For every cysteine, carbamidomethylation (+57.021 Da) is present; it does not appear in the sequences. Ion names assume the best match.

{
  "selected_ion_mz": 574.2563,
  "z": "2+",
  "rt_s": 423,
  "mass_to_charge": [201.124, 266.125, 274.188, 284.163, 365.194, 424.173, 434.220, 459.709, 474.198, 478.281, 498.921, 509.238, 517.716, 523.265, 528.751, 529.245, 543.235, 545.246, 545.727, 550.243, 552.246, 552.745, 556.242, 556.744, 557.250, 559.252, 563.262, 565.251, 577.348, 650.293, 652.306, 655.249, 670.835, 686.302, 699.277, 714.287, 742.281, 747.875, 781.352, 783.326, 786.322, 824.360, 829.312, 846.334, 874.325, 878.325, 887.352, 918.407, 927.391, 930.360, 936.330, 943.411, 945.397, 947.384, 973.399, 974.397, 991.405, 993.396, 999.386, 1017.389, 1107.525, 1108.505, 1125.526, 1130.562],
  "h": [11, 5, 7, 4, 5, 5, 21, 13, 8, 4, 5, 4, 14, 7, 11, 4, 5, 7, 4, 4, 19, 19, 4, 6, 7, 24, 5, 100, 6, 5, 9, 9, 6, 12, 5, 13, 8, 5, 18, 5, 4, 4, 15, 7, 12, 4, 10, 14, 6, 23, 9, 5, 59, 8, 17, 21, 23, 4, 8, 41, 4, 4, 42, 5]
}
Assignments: 565.251 precursor-H2O^2, 945.397 a(9), 1017.389 y(9)-NH3, 930.360 y(8)-NH3, 434.220 y(3), 973.399 b(9), 829.312 y(7)-NH3, 517.716 y(9)^2, 714.287 b(7), 686.302 a(7), 874.325 b(8), 201.124 b(2), 655.249 y(5)-NH3, 474.198 y(8)^2, 947.384 y(8), 742.281 y(6)-NH3, 274.188 y(2), 846.334 y(7), 563.262 b(6), 284.163 b(3)-H2O
Top candidate: ISTSSSECVR + a sodium ion in place of a proton (+21.982 Da) (site open) 90%
Precursor neutral mass: 1146.498 Da

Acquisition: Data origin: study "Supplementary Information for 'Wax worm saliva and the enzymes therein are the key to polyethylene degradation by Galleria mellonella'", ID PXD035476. Sample species: Galleria mellonella. Experimental condition: material: saliva; time: larva; medium: beeswax. Proteolysis was carried out with trypsin. Spectra were acquired on Q Exactive HF.